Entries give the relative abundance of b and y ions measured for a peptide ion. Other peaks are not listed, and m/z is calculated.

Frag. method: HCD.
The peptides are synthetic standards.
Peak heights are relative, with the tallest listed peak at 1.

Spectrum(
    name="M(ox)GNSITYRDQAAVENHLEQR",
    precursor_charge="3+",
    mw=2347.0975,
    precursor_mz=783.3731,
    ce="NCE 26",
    ms2=[(205.064, 0.500, "b2"), (303.178, 0.750, "y2"), (319.107, 0.250, "b3"), (432.220, 0.250, "y3"), (545.304, 0.250, "y4"), (627.283, 0.500, "b11^2"), (662.801, 0.500, "b12^2"), (682.363, 0.250, "y5"), (796.406, 0.500, "y6"), (864.924, 0.250, "y14^2"), (902.408, 0.250, "b16^2"), (915.448, 1.000, "y15^2"), (925.449, 0.750, "y7"), (971.990, 0.500, "y16^2"), (1015.506, 0.750, "y17^2"), (1023.471, 0.750, "b18^2"), (1024.517, 1.000, "y8"), (1072.528, 0.500, "y18^2"), (1095.554, 0.500, "y9"), (1101.038, 0.250, "y19^2")]
)

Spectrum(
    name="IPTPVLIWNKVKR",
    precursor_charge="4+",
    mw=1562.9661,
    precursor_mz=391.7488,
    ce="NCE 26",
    ms2=[(175.119, 0.100, "y1"), (211.144, 0.060, "b2"), (277.505, 0.020, "y6^3"), (303.214, 0.050, "y2"), (312.192, 0.100, "b3"), (315.199, 0.100, "y7^3"), (322.714, 0.090, "y5^2"), (352.894, 0.040, "y8^3"), (402.282, 0.100, "y3"), (409.245, 0.130, "b4"), (415.753, 1.000, "y6^2"), (418.268, 0.310, "y10^3"), (451.950, 0.060, "y11^3"), (472.295, 1.000, "y7^2"), (484.301, 0.230, "y12^3"), (508.313, 0.470, "b5"), (528.837, 0.660, "y8^2"), (530.377, 0.070, "y4"), (578.372, 0.090, "y9^2"), (621.397, 0.190, "b6"), (626.898, 0.870, "y10^2"), (644.420, 0.240, "y5"), (677.422, 0.120, "y11^2"), (830.500, 0.180, "y6"), (943.584, 0.030, "y7"), (1056.668, 0.030, "y8")]
)

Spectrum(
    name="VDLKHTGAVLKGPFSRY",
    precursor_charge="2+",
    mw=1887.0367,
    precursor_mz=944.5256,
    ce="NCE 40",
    ms2=[(182.081, 0.090, "y1"), (215.103, 0.400, "b2"), (338.182, 0.080, "y2"), (425.214, 0.080, "y3"), (648.359, 0.100, "y12^2"), (669.336, 0.220, "y5"), (726.357, 0.790, "y6"), (854.452, 0.530, "y7"), (967.536, 0.480, "y8"), (1066.604, 0.200, "y9"), (1137.641, 0.150, "y10"), (1194.663, 0.700, "y11"), (1295.711, 1.000, "y12"), (1432.770, 0.510, "y13")]
)

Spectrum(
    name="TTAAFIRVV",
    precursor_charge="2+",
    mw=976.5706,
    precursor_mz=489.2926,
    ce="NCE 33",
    ms2=[(118.086, 0.010, "y1"), (203.103, 0.190, "b2"), (217.155, 0.010, "y2"), (274.140, 0.070, "b3"), (317.208, 0.030, "y5^2"), (345.177, 0.030, "b4"), (373.256, 0.090, "y3"), (486.340, 0.220, "y4"), (633.408, 0.470, "y5"), (704.445, 0.620, "y6"), (775.482, 1.000, "y7"), (876.530, 0.070, "y8")]
)

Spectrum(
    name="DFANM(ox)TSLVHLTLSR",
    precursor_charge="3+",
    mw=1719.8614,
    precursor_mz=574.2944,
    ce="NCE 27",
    ms2=[(175.119, 0.030, "y1"), (263.103, 0.470, "b2"), (334.140, 0.080, "b3"), (363.716, 0.120, "y6^2"), (375.235, 0.020, "y3"), (413.251, 0.060, "y7^2"), (469.793, 0.060, "y8^2"), (476.283, 0.110, "y4"), (513.309, 0.130, "y9^2"), (563.833, 0.270, "y10^2"), (589.367, 0.110, "y5"), (637.350, 0.320, "y11^2"), (694.372, 0.690, "y12^2"), (726.426, 0.210, "y6"), (729.890, 1.000, "y13^2"), (825.494, 0.120, "y7"), (938.578, 0.050, "y8"), (1025.610, 0.050, "y9"), (1126.658, 0.050, "y10")]
)

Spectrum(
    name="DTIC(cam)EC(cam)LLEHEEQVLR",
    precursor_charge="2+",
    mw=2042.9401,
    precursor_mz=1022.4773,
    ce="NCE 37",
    ms2=[(175.119, 0.460, "y1"), (217.082, 0.350, "b2"), (288.203, 0.170, "y2"), (330.166, 0.140, "b3"), (387.271, 0.110, "y3"), (490.197, 0.110, "b4"), (515.330, 0.260, "y4"), (619.239, 0.090, "b5"), (644.373, 0.420, "y5"), (713.361, 0.080, "y11^2"), (773.415, 0.410, "y6"), (777.883, 0.030, "y12^2"), (779.270, 0.050, "b6"), (857.898, 0.080, "y13^2"), (910.474, 1.000, "y7"), (914.440, 0.030, "y14^2"), (1039.517, 0.720, "y8"), (1152.601, 0.570, "y9"), (1265.685, 0.250, "y10"), (1425.715, 0.160, "y11"), (1554.758, 0.040, "y12")]
)

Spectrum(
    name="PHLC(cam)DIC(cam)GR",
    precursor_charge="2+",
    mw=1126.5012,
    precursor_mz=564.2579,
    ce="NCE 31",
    ms2=[(175.119, 0.040, "y1"), (232.140, 0.020, "y2"), (235.119, 0.860, "b2"), (348.203, 0.070, "b3"), (392.171, 0.040, "y3"), (505.255, 0.200, "y4"), (508.234, 0.020, "b4"), (515.732, 0.790, "y8^2"), (620.282, 0.100, "y5"), (623.261, 0.050, "b5"), (736.345, 0.020, "b6"), (780.313, 0.580, "y6"), (893.397, 1.000, "y7"), (1030.456, 0.090, "y8")]
)

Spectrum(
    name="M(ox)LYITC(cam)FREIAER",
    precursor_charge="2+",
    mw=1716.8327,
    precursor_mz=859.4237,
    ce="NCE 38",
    ms2=[(175.119, 1.000, "y1"), (261.127, 0.210, "b2"), (304.162, 0.070, "y2"), (375.199, 0.120, "y3"), (424.190, 0.260, "b3"), (460.751, 0.060, "y7^2"), (488.283, 0.270, "y4"), (540.766, 0.140, "y8^2"), (591.290, 0.070, "y9^2"), (617.325, 0.160, "y5"), (647.832, 0.080, "y10^2"), (729.364, 0.150, "y11^2"), (773.426, 0.030, "y6"), (785.906, 0.300, "y12^2"), (1080.526, 0.030, "y8"), (1181.573, 0.070, "y9")]
)

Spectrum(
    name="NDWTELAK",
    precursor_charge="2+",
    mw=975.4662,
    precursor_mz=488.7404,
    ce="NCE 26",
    ms2=[(147.113, 0.140, "y1"), (218.150, 0.170, "y2"), (230.077, 0.510, "b2"), (331.234, 0.130, "y3"), (374.205, 0.040, "y6^2"), (416.156, 0.120, "b3"), (431.719, 0.020, "y7^2"), (460.277, 0.230, "y4"), (517.204, 0.020, "b4"), (561.324, 1.000, "y5"), (747.404, 0.920, "y6"), (862.430, 0.250, "y7")]
)

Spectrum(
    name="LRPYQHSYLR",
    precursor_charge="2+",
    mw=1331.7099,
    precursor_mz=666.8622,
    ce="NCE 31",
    ms2=[(175.119, 0.270, "y1"), (270.192, 0.240, "b2"), (398.217, 0.030, "b6^2"), (441.733, 0.090, "b7^2"), (483.743, 0.040, "y7^2"), (523.264, 0.120, "b8^2"), (532.270, 0.300, "y8^2"), (538.298, 0.040, "y4"), (579.806, 0.080, "b9^2"), (610.320, 0.070, "y9^2"), (675.357, 0.040, "y5"), (795.426, 0.060, "b6"), (803.416, 0.040, "y6"), (882.458, 0.050, "b7"), (966.479, 0.030, "y7"), (1045.521, 0.070, "b8"), (1063.532, 1.000, "y8"), (1158.605, 0.140, "b9")]
)

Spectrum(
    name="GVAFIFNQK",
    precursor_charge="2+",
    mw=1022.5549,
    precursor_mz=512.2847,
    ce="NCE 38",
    ms2=[(147.113, 0.100, "y1"), (157.097, 1.000, "b2"), (228.134, 0.520, "b3"), (275.171, 0.240, "y2"), (375.203, 0.130, "b4"), (389.214, 0.570, "y3"), (536.283, 0.810, "y4"), (649.367, 0.500, "y5"), (796.435, 0.180, "y6"), (867.472, 0.180, "y7")]
)

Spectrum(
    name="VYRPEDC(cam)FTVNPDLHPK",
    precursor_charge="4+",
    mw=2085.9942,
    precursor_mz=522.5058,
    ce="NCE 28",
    ms2=[(147.113, 0.030, "y1"), (244.166, 0.270, "y2"), (263.139, 0.050, "b2"), (353.698, 0.690, "y6^2"), (380.685, 0.030, "b6^2"), (381.224, 0.080, "y3"), (410.719, 0.160, "y7^2"), (419.240, 0.150, "b3"), (443.220, 0.020, "y11^3"), (460.253, 0.010, "y8^2"), (460.700, 0.180, "b7^2"), (494.309, 0.210, "y4"), (510.777, 0.020, "y9^2"), (534.234, 0.160, "b8^2"), (584.311, 0.030, "y10^2"), (584.758, 0.430, "b9^2"), (609.336, 0.170, "y5"), (634.292, 0.030, "b10^2"), (645.336, 0.060, "b5"), (663.316, 0.020, "y16^3"), (706.388, 1.000, "y6"), (760.362, 0.220, "b6"), (820.431, 0.400, "y7"), (919.500, 0.080, "y8"), (920.393, 0.240, "b7"), (1020.547, 0.040, "y9"), (1067.462, 0.130, "b8"), (1168.509, 0.130, "b9")]
)

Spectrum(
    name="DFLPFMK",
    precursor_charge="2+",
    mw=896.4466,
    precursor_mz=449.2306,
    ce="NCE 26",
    ms2=[(147.113, 0.057, "y1"), (261.641, 0.023, "y4^2"), (263.103, 0.621, "b2"), (278.153, 0.184, "y2"), (318.183, 0.023, "y5^2"), (425.222, 0.103, "y3"), (522.274, 1.000, "y4"), (635.359, 0.644, "y5"), (782.427, 0.046, "y6")]
)